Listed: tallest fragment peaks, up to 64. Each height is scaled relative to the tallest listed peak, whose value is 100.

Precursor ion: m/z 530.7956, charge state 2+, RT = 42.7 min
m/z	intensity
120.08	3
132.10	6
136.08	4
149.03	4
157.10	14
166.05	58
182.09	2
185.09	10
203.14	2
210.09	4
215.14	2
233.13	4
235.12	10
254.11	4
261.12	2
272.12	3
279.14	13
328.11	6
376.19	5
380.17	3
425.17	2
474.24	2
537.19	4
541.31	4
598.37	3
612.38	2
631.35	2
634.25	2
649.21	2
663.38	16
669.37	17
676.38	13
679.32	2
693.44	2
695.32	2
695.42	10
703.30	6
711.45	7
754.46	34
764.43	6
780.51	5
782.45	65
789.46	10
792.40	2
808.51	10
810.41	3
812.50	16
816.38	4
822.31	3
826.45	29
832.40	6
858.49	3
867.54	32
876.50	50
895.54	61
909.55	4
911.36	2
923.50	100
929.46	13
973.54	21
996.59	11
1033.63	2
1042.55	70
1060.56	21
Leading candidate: SPSIRQLIM[Oxidation]
Posterior probability: 0.99
Next best: none in contention
PTMs: oxidation on M9
Mass error: +1.9 ppm
Explained intensity: 53%
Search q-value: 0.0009
Taxon: Homo sapiens
Measured neutral mass: 1059.577 Da
Residues the ladder does not order: none
Assigned peaks: b7 = 782.45 | b8 = 895.54 | y1 = 166.05 | y7 = 876.50 | a7 = 754.46 | a8 = 867.54 | y8 = 973.54 | b6 = 669.37 | y7-CH4SO = 812.50 | a2 = 157.10 | y2 = 279.14 | y5 = 676.38 | y6 = 789.46 | b2 = 185.09 | PSIRQL internal = 695.42 | y8-CH4SO = 909.55 | b3-H2O = 254.11 | b5 = 541.31 | y7-H2O = 858.49 | b3 = 272.12 | y5-CH4SO = 612.38 | y2-CH4SO = 215.14
Probably co-isolated: HPYFRDLL/2 at m/z 530.78, with y1 = 132.10 | b2 = 235.12 | y5 = 663.38 | b6 = 816.38 | y6 = 826.45 | y7 = 923.50 | b7 = 929.46

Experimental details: Sample source (organism): Homo sapiens. Sample conditions: strain: C1R.B*07:02; material: B-lymphoblastoid cells; genotype: transfected with HLA-B*07:02; treatment: uninfected; extract: HLA class I peptides immunopurified with W6/32 antibody; fraction: pool 4. The peptides were measured without protease digestion. The instrument used was Q Exactive.